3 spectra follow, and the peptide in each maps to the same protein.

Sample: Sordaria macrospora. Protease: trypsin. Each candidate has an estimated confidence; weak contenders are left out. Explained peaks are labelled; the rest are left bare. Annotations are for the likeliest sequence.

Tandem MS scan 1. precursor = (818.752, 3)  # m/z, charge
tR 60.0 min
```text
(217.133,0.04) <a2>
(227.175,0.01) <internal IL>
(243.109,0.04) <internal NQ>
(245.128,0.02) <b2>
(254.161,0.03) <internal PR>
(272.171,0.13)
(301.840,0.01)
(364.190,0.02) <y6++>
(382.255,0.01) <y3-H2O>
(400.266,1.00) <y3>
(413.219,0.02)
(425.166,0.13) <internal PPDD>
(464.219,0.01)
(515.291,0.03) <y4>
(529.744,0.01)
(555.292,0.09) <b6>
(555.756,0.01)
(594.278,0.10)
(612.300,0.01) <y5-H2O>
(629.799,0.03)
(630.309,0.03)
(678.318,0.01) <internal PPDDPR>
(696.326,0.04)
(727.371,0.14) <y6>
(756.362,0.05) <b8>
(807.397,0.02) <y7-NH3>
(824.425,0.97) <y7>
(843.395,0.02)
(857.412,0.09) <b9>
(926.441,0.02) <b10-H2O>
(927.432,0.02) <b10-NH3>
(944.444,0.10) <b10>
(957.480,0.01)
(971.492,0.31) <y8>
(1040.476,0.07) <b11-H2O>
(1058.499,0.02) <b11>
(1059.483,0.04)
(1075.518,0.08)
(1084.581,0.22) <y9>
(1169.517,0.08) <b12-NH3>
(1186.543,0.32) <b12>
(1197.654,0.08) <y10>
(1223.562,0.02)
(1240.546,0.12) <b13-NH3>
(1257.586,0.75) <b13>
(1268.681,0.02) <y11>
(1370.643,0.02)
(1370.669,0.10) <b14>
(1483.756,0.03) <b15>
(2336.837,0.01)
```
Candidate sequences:
  FPGPGVSNTSNQAILFPPDDPRK, probability 90%
  PFGPGVSNTSNQAILFPPDDPRK, probability 5%
The order of two neighbouring residues is in doubt.

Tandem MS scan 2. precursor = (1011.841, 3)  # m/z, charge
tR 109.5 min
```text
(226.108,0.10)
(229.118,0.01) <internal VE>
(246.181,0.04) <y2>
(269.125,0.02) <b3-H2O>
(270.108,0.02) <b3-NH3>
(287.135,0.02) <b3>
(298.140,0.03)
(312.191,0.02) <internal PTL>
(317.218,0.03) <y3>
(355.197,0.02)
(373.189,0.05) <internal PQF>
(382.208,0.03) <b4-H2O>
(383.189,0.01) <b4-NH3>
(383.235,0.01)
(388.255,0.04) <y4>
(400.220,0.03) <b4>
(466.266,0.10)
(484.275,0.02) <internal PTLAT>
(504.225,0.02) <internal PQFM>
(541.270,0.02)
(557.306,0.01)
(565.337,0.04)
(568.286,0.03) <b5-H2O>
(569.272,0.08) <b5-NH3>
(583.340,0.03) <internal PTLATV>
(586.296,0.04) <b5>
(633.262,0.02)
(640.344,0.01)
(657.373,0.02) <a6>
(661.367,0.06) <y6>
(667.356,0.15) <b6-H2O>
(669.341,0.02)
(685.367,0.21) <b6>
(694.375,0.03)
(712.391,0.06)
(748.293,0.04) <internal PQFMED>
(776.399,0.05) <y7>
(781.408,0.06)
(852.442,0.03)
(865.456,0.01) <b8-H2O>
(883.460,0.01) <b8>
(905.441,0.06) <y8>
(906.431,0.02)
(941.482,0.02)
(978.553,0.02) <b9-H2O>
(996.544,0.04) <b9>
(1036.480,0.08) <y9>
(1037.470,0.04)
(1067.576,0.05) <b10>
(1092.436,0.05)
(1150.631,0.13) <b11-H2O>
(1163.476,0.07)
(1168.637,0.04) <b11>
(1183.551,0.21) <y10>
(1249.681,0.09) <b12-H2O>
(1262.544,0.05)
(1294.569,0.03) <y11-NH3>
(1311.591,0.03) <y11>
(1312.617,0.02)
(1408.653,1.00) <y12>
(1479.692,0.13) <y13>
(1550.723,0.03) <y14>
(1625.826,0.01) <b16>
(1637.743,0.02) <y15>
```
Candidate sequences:
  QGTIWVPTLATVESAAPQFMEDC[Carbamidomethyl]LAAVK, probability 99%

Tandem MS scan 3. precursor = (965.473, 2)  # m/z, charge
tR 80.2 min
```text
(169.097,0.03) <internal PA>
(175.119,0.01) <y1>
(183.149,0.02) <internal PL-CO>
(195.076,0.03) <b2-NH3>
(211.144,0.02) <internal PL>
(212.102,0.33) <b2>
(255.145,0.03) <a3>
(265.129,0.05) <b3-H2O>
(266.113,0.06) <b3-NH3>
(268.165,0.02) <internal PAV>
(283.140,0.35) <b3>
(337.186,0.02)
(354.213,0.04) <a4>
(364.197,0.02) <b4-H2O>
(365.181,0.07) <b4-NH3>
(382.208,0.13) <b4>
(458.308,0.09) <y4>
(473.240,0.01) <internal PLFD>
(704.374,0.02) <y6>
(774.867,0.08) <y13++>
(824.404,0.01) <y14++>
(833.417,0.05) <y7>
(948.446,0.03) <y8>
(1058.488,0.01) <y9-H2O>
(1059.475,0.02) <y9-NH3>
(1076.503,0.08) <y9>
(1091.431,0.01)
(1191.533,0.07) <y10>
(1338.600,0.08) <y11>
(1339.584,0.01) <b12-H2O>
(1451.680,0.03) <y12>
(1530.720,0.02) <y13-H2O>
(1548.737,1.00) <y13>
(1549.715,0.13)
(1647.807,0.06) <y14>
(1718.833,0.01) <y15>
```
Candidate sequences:
  NPAVPLFDQDEMDAIVR, probability 99%

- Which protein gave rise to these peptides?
  Amidohydrolase-related domain-containing protein (SMACR_05765, A0A8S8ZPP5).

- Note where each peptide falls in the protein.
  FPGPGVSNTSNQAILFPPDDPRK (234-256), NPAVPLFDQDEMDAIVR (258-274), QGTIWVPTLATVESAAPQFMEDCLAAVK (325-352).

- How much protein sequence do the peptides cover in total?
  covered=68; length=473 residues; coverage=14%